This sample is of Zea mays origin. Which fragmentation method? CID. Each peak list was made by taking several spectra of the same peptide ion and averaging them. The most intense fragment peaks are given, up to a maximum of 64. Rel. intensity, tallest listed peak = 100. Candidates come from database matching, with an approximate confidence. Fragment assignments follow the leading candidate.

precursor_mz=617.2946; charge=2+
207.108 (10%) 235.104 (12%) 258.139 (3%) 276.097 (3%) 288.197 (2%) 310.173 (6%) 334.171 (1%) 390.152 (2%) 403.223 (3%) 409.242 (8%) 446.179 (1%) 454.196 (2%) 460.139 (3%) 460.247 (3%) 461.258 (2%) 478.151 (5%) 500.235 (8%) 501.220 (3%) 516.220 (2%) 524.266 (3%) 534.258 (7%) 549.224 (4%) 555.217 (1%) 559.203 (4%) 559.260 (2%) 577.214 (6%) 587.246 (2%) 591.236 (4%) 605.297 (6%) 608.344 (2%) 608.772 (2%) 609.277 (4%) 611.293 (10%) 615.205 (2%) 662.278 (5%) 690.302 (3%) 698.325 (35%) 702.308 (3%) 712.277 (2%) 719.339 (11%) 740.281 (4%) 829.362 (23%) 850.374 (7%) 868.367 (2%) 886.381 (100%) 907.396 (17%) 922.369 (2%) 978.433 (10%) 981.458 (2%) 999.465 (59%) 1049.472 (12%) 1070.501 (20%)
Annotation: 310.173 y2 +YK, 409.242 y3 +V, 524.266 y4 +D, 611.293 y5 +S, 698.325 y6 +S, 829.362 y7 +M, 886.381 y8 +G, 999.465 y9 +L, 500.235 y9(2+), 1070.501 y10 +A, 235.104 b2 +YA, 868.367 y8-H2O, 981.458 y9-H2O, 207.108 a2, 608.772 parent-NH3(2+), 276.097 int GMS
Call: YALGMSSDVYK (confidence 99%)
Calculated mass: 1232.5747 Da | Bonds covered: 9 of 10